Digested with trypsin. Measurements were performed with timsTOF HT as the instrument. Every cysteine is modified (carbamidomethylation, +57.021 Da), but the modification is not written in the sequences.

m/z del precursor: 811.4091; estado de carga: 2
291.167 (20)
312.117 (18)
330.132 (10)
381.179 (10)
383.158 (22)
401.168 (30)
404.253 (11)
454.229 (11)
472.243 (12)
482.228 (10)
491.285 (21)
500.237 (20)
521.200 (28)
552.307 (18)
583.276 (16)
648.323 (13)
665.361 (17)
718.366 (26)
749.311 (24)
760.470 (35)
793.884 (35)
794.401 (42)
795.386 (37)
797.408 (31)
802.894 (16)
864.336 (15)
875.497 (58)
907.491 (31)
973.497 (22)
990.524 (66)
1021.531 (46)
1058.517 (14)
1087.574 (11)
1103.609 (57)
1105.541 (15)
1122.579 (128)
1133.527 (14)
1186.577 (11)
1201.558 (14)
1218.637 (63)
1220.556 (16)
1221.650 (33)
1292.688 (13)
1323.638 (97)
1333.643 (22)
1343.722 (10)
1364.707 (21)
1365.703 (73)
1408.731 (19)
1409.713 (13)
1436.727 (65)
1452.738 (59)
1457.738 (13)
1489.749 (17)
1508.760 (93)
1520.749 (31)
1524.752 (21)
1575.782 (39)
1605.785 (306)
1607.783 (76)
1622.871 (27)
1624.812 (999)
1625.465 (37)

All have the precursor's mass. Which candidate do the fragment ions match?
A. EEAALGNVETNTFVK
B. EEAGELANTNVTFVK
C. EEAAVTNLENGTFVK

EEAAVTNLENGTFVK, labeled C. b and y ion matches: 4 for A, 2 for B and 10 for C.

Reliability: 99%
Fragment assignments:
- 312.117: b3-H2O
- 330.132: b3
- 383.158: b4-H2O
- 401.168: b4
- 472.243: a5
- 482.228: b5-H2O
- 500.237: b5
- 583.276: b6-H2O
- 665.361: y6
- 794.401: y7
- 802.894: precursor-NH3^2
- 907.491: y8
- 1021.531: y9
- 1105.541: y10-NH3
- 1122.579: y10
- 1221.650: y11
- 1292.688: y12
Probably co-isolated: NGSFDIDDRISLGSK, 2+, precursor 812.41. Ions: y3 291.167, y4 404.253, y5 491.285, b5 521.200, b7 749.311, y7 760.470, b8 864.336, y8 875.497, y9 990.524, y10 1103.609, b10 1133.527, y11 1218.637, b11 1220.556, b12 1333.643, y12 1365.703, y13 1452.738